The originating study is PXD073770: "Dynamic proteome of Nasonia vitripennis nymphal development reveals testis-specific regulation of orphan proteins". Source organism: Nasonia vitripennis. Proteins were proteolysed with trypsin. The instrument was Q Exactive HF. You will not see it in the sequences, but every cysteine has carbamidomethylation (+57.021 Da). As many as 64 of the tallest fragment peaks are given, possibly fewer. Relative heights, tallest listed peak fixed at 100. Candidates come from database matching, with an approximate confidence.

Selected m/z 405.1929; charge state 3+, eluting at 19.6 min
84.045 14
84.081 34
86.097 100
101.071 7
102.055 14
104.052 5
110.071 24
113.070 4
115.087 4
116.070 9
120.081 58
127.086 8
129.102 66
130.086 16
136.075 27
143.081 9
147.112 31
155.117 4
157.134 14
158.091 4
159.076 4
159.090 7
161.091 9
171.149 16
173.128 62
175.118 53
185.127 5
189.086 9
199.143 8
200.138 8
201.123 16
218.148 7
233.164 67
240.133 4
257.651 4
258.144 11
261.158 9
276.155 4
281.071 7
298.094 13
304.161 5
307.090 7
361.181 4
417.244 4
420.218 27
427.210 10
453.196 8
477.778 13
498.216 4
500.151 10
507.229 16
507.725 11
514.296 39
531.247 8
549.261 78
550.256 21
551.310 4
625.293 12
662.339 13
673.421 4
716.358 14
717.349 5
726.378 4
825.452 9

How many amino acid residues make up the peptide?
The peptide has 10 residues.

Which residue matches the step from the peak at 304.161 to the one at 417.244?
Gap of 113.083 observed, consistent with residue mass 113.084 for leucine or isoleucine (L/I).

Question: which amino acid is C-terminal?
Arginine, R.

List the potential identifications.
TVCHSDPLER - 0.99

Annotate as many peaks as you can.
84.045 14 imm(E-H2O)
84.081 34 ?
86.097 100 imm(L/I)
101.071 7 ?
102.055 14 imm(E)
104.052 5 ?
110.071 24 imm(H)
113.070 4 ?
115.087 4 ?
116.070 9 ?
120.081 58 ?
127.086 8 ?
129.102 66 ?
130.086 16 ?
136.075 27 ?
143.081 9 ?
147.112 31 ?
155.117 4 ?
157.134 14 ?
158.091 4 y1-NH3
159.076 4 ?
159.090 7 ?
161.091 9 ?
171.149 16 ?
173.128 62 a2
175.118 53 y1
185.127 5 ?
189.086 9 ?
199.143 8 ?
200.138 8 ?
201.123 16 b2
218.148 7 ?
233.164 67 ?
240.133 4 ?
257.651 4 y4++
258.144 11 ?
261.158 9 ?
276.155 4 ?
281.071 7 ?
298.094 13 ?
304.161 5 y2
307.090 7 ?
361.181 4 ?
417.244 4 y3
420.218 27 ?
427.210 10 y7++
453.196 8 ?
477.778 13 ?
498.216 4 b4
500.151 10 internal CHSD
507.229 16 y8++
507.725 11 ?
514.296 39 y4
531.247 8 ?
549.261 78 ?
550.256 21 ?
551.310 4 ?
625.293 12 ?
662.339 13 ?
673.421 4 ?
716.358 14 y6
717.349 5 ?
726.378 4 ?
825.452 9 ?